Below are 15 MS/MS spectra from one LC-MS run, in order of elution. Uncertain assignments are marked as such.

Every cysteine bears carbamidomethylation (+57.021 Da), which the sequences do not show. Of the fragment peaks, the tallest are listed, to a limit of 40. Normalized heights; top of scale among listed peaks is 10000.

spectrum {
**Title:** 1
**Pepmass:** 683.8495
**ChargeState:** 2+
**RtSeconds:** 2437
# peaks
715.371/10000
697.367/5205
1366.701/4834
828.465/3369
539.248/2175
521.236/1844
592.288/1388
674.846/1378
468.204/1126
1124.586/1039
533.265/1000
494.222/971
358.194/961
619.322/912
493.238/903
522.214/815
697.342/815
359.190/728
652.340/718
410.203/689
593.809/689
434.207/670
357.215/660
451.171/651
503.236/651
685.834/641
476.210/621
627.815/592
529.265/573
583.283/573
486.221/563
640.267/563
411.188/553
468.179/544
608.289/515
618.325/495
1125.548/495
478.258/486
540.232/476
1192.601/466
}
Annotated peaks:
y6: 618.325
y7 +P: 715.371
y7^2: 358.194
y8 +L: 828.465
y11 +D[Dehydrated]QA: 1124.586
y12^2 +I: 619.322
b4: 468.204
b5 +A: 539.248
b6 +L: 652.340
b12: 1192.601
y7-H2O: 697.367
b5-H2O: 521.236
b5-NH3: 522.214
parent-H2O^2: 674.846
parent: 1366.701
Plausible peptides:
#1 EID[Dehydrated]QALPGASVER: low
#2 E[Dehydrated]IDQALPGASVER: very low

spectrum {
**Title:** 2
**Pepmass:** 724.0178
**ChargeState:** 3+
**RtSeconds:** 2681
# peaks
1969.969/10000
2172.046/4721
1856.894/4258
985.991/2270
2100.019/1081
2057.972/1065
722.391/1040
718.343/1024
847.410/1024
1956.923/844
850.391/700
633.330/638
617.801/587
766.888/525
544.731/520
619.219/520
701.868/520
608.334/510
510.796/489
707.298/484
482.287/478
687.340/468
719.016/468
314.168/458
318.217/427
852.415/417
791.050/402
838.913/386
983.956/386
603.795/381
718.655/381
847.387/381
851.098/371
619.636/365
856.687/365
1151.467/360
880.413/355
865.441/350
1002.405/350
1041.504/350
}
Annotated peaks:
y6: 608.334
y7 +N: 722.391
y9^2 +KI: 482.287
y10^2 +G: 510.796
y15^2: 847.410
y16 +Y: 1856.894
y16^3: 619.636
y17 +I: 1969.969
b3 +AEI: 314.168
b17^2: 983.956
y15-NH3^2: 838.913
y18-NH3^2: 1041.504
parent-NH3^3: 718.343
Plausible peptides:
#1 AEIYYEHEDGKINYAGLGK: high

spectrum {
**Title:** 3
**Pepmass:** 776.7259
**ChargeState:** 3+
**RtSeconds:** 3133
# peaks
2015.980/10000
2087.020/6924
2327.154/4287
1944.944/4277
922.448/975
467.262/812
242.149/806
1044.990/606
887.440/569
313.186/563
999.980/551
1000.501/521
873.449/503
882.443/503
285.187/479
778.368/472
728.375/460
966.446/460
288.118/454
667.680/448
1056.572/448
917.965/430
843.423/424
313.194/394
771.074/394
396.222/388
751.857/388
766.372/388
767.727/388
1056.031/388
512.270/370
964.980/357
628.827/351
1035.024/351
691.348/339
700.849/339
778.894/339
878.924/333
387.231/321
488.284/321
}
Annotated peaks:
y9: 1000.501
y13^2: 778.894
y16^2 +AES: 922.448
y17 +T: 1944.944
y18 +A: 2015.980
y19 +A: 2087.020
b3 +AGL: 242.149
b4 +A: 313.186
y18-NH3^2: 999.980
b6-H2O: 467.262
internal AES: 288.118
Plausible peptides:
#1 AGLAATAESYKQHNQDLINSS[Dehydrated]K: very low
#2 AGLAATAESYKQHNQDLINS[Dehydrated]SK: very low
#3 AGLAATAESYKQHNQD[Dehydrated]LINSSK: very low

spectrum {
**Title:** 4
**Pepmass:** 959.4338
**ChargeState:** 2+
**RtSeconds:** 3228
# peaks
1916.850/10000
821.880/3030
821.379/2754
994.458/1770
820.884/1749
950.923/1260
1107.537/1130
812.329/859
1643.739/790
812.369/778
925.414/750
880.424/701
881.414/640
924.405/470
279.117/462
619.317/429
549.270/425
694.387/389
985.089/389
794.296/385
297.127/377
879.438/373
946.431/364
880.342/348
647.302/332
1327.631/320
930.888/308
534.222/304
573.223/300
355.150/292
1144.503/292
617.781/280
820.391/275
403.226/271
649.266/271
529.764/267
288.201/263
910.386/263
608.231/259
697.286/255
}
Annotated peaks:
y2 +IR: 288.201
y3 +N[Deamidated]: 403.226
y7: 880.424
y8 +N: 994.458
y9 +L: 1107.537
y11 +GY: 1327.631
y14^2 +PDT: 820.884
b8: 924.405
y4-NH3: 549.270
y14-NH3^2: 812.369
b5-H2O: 573.223
b7-NH3: 794.296
parent-NH3^2: 950.923
internal PDTGY: 534.222
internal PDTGYL: 647.302
y14^2 iso1: 821.379
y14^2 iso2: 821.880
Plausible peptides:
#1 YNPDTGYLNGEQYN[Deamidated]IR: moderate
#2 YNPDTGYLN[Deamidated]GEQYNIR: very low

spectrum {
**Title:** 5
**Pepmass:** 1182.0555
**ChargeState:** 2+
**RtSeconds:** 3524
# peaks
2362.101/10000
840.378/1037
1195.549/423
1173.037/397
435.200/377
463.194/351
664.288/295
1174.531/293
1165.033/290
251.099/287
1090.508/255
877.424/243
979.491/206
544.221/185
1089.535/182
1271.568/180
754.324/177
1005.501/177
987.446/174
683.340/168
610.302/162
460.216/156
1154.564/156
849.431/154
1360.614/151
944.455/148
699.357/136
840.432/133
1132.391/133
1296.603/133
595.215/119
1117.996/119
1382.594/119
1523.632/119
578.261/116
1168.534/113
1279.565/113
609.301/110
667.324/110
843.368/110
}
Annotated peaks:
y5: 609.301
y8 +SSG: 840.378
y12: 1195.549
b4: 463.194
b10-NH3: 987.446
a4: 435.200
parent-NH3^2: 1173.037
parent: 2362.101
y5 iso1: 610.302
Plausible peptides:
#1 NANYISGGVQYGANLSSGSNNFK isolated at M+1: very low
#2 NANYISGGVQ[Deamidated]YGANLSSGSNNFK: very low
#3 N[Deamidated]ANYISGGVQYGANLSSGSNNFK: very low
#4 NAN[Deamidated]YISGGVQYGANLSSGSNNFK: very low

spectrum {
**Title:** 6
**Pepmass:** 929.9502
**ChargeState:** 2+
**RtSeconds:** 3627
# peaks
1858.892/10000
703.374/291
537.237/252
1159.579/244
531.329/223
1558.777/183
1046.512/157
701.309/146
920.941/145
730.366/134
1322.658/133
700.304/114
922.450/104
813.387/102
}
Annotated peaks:
y5: 531.329
y7 +GD: 703.374
y10 +DLD: 1046.512
y11 +L: 1159.579
y12 +Y: 1322.658
y13^2 +H: 730.366
y14 +V: 1558.777
b6: 537.237
b7 +Y: 700.304
b8 +L: 813.387
parent-H2O^2: 920.941
parent: 1858.892
Plausible peptides:
#1 GAGDVHYLDLDGDGVISR: high

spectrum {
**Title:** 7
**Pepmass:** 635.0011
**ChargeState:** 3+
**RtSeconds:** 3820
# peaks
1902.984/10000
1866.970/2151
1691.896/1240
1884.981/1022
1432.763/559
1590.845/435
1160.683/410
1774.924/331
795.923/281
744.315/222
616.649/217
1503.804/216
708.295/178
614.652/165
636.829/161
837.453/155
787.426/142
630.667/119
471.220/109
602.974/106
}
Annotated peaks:
y13: 1432.763
y14 +A: 1503.804
y15 +S: 1590.845
y15^2: 795.923
y16^2 +T[Dehydrated]: 837.453
y17 +T: 1774.924
b5: 471.220
b8 +ASD: 744.315
parent: 1902.984
Plausible peptides:
#1 QTT[Dehydrated]SAASDVFMARPILGR: very low
#2 QT[Dehydrated]TSAASDVFMARPILGR: very low

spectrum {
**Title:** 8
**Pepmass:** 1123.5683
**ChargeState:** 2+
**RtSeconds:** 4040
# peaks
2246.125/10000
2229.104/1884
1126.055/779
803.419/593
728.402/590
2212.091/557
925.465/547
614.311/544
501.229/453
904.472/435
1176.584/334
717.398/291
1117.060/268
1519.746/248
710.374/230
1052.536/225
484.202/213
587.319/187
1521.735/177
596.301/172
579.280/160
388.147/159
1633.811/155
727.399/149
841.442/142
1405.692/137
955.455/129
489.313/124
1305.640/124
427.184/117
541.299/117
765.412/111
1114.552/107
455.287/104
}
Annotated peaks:
y7: 803.419
y8 +T: 904.472
y11 +GNT: 1176.584
y13 +TQ: 1405.692
y14 +N: 1519.746
b4: 388.147
b5 +L: 501.229
b6 +I: 614.311
b7 +L: 727.399
b8 +N: 841.442
b5-NH3: 484.202
b6-H2O: 596.301
b7-NH3: 710.374
b9-NH3: 925.465
b10-H2O: 1052.536
parent-H2O^2: 1114.552
parent: 2246.125
internal DLIL: 455.287
Plausible peptides:
#1 GTNDLILNTQGNTTSNNEVLK: high

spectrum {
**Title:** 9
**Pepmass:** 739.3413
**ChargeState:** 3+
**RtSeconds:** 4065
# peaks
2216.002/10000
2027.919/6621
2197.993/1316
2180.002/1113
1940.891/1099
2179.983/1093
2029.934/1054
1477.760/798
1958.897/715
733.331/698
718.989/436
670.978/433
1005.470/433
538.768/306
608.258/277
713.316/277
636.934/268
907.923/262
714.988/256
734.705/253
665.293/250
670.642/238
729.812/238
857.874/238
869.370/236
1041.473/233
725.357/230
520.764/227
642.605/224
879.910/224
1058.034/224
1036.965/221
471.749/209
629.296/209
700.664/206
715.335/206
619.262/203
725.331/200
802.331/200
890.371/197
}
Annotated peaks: no ion series assigned
Plausible peptides: none found

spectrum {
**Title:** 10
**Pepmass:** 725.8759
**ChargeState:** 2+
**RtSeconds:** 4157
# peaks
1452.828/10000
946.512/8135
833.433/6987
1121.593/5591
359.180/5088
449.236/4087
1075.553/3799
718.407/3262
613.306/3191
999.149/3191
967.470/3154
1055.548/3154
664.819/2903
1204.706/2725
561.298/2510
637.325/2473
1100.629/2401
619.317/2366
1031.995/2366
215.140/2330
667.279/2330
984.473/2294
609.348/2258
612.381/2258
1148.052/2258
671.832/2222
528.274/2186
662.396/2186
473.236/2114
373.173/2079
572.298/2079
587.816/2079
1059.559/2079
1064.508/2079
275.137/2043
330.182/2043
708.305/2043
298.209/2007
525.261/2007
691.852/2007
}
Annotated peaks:
y5: 449.236
y8 +GLV: 718.407
y9 +N[Deamidated]: 833.433
y10 +L: 946.512
y11 +E: 1075.553
y12^2 +V: 587.816
b10-H2O: 1055.548
Plausible peptides:
#1 EFVELN[Deamidated]GLVASGSK: high

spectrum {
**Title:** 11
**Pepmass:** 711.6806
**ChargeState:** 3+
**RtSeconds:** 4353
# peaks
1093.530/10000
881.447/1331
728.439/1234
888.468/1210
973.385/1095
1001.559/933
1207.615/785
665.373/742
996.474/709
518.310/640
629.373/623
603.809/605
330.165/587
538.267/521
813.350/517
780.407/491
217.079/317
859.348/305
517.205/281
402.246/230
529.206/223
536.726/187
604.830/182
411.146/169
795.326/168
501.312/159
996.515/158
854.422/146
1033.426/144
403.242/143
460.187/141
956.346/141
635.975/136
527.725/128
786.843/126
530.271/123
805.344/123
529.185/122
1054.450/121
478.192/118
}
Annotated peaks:
y4: 501.312
Plausible peptides:
#1 GLNPEM[Oxidation]ETSGVDINGTPRTK isolated at M+1: very low

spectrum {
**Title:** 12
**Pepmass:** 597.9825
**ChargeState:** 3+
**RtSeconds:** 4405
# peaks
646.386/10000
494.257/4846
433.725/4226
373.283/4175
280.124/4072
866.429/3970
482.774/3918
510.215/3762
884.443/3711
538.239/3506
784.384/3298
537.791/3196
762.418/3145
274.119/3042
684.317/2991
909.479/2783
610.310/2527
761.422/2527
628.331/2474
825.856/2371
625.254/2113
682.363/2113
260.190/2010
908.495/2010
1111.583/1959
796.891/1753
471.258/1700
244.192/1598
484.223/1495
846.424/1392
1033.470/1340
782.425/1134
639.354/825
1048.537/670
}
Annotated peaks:
y3 +ILK: 373.283
y5 +WS: 646.386
y6 +D: 761.422
y7 +F: 908.495
b8: 682.363
b10 +TT: 884.443
b10-H2O: 866.429
b10-H2O^2: 433.725
Plausible peptides:
#1 GKLPGGN[Deamidated]GTTFDWSILK: high

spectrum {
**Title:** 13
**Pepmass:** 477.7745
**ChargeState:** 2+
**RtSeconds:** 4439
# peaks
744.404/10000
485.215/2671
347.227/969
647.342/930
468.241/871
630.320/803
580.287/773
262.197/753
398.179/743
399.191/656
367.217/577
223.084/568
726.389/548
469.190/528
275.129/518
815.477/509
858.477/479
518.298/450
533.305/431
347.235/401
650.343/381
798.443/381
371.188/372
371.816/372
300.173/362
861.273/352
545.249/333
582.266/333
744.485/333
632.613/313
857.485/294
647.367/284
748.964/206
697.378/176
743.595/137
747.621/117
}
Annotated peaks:
y3 +SIK: 347.227
y4 +W: 533.305
y5 +N: 647.342
y6 +P: 744.404
y7 +I: 857.485
y5-NH3: 630.320
y6-H2O: 726.389
internal PNW: 398.179
internal PNWS: 485.215
Plausible peptides:
#1 PIPNWSIK: very high

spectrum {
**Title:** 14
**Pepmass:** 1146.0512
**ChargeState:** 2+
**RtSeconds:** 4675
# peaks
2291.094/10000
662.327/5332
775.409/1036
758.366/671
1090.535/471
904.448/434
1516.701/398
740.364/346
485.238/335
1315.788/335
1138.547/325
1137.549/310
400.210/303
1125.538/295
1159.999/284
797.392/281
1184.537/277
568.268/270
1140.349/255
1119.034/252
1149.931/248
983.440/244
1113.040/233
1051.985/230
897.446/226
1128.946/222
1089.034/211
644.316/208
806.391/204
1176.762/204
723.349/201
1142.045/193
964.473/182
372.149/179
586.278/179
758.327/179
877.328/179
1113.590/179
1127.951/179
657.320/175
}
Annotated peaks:
y6: 662.327
y7 +L: 775.409
y8 +E: 904.448
y9 +W: 1090.535
y20^2: 1089.034
b3 +NQE: 372.149
b4 +I: 485.238
b5 +T: 586.278
b7 +TA: 758.366
b14: 1516.701
y6-H2O: 644.316
b5-H2O: 568.268
b7-H2O: 740.364
b8-H2O: 797.392
b10-H2O: 983.440
b12-NH3: 1184.537
parent-NH3^2: 1137.549
parent: 2291.094
Plausible peptides:
#1 NQEITTAGGESLWELPFADGR: high

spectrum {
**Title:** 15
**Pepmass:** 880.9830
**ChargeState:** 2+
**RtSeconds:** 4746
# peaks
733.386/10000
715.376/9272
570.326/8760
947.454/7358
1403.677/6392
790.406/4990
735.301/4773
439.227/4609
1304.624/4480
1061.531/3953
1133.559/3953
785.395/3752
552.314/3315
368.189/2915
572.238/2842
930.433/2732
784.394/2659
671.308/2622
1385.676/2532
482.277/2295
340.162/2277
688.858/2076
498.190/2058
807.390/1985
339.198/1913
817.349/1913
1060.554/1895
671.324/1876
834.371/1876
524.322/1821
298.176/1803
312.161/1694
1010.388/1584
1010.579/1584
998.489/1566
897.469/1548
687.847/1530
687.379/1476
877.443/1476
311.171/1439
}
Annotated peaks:
b7: 570.326
b8 +Y: 733.386
b9 +G: 790.406
b10 +S: 877.443
b13 +QGA: 1133.559
b15 +NG: 1304.624
b16 +V: 1403.677
y11-H2O: 1010.579
b5-H2O: 340.162
b6-H2O: 439.227
b7-H2O: 552.314
b8-H2O: 715.376
b16-H2O: 1385.676
Plausible peptides:
#1 GAAASVLYGSQGANGVILL: high

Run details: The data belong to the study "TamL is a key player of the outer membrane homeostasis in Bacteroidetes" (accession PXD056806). Sample organism: Flavobacterium johnsoniae. enzyme=trypsin. For these measurements the instrument was timsTOF Pro.